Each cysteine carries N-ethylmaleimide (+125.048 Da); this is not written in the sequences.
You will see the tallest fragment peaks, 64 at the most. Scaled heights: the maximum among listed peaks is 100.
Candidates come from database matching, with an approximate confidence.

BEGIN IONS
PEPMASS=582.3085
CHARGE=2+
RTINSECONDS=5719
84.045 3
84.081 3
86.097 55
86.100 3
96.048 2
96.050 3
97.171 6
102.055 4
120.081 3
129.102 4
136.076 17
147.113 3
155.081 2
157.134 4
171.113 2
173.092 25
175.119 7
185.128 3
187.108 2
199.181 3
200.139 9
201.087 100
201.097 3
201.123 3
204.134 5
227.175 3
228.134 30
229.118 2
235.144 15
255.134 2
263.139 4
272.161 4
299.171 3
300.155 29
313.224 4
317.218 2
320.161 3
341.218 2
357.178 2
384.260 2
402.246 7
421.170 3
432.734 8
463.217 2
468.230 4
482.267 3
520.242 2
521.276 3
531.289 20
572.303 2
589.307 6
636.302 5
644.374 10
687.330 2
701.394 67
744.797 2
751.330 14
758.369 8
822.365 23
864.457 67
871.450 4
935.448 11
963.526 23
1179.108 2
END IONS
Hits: {"AEVYGIEQVR": 0.99}
Mods: none; Molecular formula: C51H82N14O17; Theoretical neutral mass: 1162.5982 Da; Precursor error: +3.6 ppm; Backbone bonds with an ion: 7 of 9; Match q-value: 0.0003; Source protein: E1 ubiquitin-activating enzyme (Uba1, Q8T0L3); Protein's organism: Drosophila melanogaster; Observed mass: 1162.602 Da; Order not fixed by the main ion series: A1-E2, Q8-V9
Annotated peaks:
84.045: immonium E-H2O
86.097: immonium L/I
102.055: immonium E
136.076: immonium Y
171.113: int. GI
173.092: a2
175.119: y1
200.139: int. QV-CO
201.087: b2
201.123: int. EV-CO
228.134: int. QV
229.118: int. EV
235.144: int. VY-CO
263.139: int. VY
272.161: a3
300.155: b3
320.161: int. VYG
357.178: int. EQV
402.246: y3
432.734: y7++
463.217: b4
482.267: y8++
520.242: b5
531.289: y4
644.374: y5
701.394: y6
864.457: y7
963.526: y8

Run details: The sample was sourced from Drosophila melanogaster. The sample: strain: S2R+; material: cells; genotype: control knockdown (lacZ dsRNA). Proteins were proteolysed with trypsin. These are HCD spectra acquired on Q Exactive Plus.